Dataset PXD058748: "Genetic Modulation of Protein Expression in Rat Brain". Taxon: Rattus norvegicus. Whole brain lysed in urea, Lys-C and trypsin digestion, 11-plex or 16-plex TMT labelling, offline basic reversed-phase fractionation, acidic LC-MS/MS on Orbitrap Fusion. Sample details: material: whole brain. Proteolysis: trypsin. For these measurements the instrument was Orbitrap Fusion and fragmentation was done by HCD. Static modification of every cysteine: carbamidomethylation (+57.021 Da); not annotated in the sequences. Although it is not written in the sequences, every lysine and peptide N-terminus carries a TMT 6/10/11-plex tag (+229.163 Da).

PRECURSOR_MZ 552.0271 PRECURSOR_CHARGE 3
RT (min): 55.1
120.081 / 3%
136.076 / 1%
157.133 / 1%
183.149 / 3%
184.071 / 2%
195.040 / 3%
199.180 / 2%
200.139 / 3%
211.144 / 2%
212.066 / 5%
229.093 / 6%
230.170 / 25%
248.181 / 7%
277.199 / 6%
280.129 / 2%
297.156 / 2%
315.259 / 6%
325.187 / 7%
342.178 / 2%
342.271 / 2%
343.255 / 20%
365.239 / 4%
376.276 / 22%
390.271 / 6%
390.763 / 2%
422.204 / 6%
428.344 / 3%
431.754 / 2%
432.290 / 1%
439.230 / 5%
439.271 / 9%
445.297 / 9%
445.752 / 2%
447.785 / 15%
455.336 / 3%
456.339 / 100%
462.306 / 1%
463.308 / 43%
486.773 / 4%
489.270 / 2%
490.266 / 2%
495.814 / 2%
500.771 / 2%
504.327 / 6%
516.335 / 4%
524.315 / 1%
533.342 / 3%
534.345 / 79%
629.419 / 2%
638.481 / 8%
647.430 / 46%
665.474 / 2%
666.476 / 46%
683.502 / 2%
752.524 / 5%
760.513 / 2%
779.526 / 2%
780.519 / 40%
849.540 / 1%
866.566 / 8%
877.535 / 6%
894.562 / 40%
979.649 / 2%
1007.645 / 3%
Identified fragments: int LP-CO (183.15); int LP (211.14); int NN (229.09); intact tag (230.17); a1 (315.26); int PLN (325.19); int LNN (342.18); b1 (343.26); y1 (376.28); a2 (428.34); int PLNN (439.23); y2-H2O (445.30); b2 (456.34); y2 (463.31); y3-H2O (516.34); y3 (534.35); y4-H2O (629.42); a4 (638.48); y4 (647.43); b4 (666.48); a5 (752.52); y5 (760.51); b5 (780.52); a6 (866.57); b6-NH3 (877.54); b6 (894.56); a7 (979.65); b7 (1007.65)
Match: ILPLNNLLASK (confidence 99%)
Mods: only the fixed ones | Chemical formula: C71[13C]8H138N16[15N]2O19 | Theoretical neutral mass: 1653.0595 Da | Mass error: -0.0 ppm | Share of listed intensity explained: 82% | Backbone bonds with an ion: 9 of 10 | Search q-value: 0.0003 | Source protein: Gamma-aminobutyric acid receptor subunit alpha-3 (Gabra3, P20236) | Location: 135-145 | Taxon: Rattus norvegicus | Observed mass: 1653.059 Da | Order not shown by the fragments: P3-L4